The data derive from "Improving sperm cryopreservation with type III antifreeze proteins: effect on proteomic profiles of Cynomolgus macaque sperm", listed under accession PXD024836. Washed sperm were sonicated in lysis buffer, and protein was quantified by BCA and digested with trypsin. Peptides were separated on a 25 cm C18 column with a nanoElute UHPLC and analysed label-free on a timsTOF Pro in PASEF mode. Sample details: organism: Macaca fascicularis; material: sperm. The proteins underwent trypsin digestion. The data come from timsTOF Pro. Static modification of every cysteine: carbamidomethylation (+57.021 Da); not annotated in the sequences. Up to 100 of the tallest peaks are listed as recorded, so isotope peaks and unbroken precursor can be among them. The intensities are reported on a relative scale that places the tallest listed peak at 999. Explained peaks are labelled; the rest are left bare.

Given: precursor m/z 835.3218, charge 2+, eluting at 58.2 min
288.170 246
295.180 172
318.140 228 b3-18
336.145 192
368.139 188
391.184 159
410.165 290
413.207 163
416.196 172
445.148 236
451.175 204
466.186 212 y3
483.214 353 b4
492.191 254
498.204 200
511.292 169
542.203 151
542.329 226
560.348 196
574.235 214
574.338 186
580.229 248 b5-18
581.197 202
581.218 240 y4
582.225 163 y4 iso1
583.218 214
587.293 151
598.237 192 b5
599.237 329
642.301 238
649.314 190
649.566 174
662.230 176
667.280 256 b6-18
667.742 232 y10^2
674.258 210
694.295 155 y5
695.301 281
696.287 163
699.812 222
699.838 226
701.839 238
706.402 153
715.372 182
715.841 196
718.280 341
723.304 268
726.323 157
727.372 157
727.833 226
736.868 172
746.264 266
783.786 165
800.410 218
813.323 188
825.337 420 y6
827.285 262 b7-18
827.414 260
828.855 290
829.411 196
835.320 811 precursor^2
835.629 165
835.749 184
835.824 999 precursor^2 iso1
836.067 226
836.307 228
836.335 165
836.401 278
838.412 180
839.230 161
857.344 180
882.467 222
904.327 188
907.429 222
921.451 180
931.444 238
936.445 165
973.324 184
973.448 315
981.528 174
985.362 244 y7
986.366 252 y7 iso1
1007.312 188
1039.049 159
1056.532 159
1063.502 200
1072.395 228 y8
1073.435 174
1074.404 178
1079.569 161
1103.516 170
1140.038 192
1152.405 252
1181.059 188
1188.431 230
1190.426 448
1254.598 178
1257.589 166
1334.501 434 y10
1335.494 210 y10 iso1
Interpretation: TSFFDSCMLDMCR (probable, 90%)
Modified residues: only the fixed ones
Calculated mass: 1668.6405 Da
Mass error: -6.8 ppm
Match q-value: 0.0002
Cleavage: one end was not made by the enzyme
Order not fixed by the main ion series: T1-F3, M11-R13